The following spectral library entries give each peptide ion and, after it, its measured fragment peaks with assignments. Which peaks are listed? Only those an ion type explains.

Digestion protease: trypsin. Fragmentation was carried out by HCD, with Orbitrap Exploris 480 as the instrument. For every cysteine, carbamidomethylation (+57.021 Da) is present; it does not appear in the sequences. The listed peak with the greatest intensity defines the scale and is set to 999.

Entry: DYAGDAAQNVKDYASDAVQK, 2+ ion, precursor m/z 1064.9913
-----
'101.071','144' immonium Q
'129.102','433' y1-H2O
'130.086','121' y1-NH3
'136.076','162' immonium Y
'147.113','224' y1
'251.102','279' a2
'257.160','329' y2-H2O
'258.143','485' y2-NH3
'275.171','783' y2
'279.097','272' b2
'350.135','217' b3
'374.239','300' y3
'407.157','115' b4
'445.276','655' y4
'522.181','152' b5
'560.306','137' y5
'593.220','248' b6
'647.340','303' y6
'664.252','302' b7
'718.374','268' y7
'733.370','118' y13²⁺
'768.885','222' y14²⁺
'792.324','146' b8
'804.406','616' y15²⁺
'842.860','147' b16²⁺
'861.917','123' y16²⁺
'878.384','128' b17²⁺
'881.434','350' y8
'890.432','347' y17²⁺
'906.358','140' b9
'925.946','485' y18²⁺
'996.461','363' y9
'1005.430','430' b10
'1007.478','487' y19²⁺
'1055.990','399' p-H2O²⁺
'1056.487','999' p-NH3²⁺
'1124.558','586' y10
'1223.629','196' y11
'1248.538','236' b12
'1337.669','460' y12
'1411.600','142' b13
'1448.702','165' y13-NH3
'1465.732','276' y13
'1482.667','109' b14
'1536.775','248' y14
'1684.735','281' b16
'1755.755','137' b17
'1854.812','316' b18
-----
Confidence in the match: very strong, 99%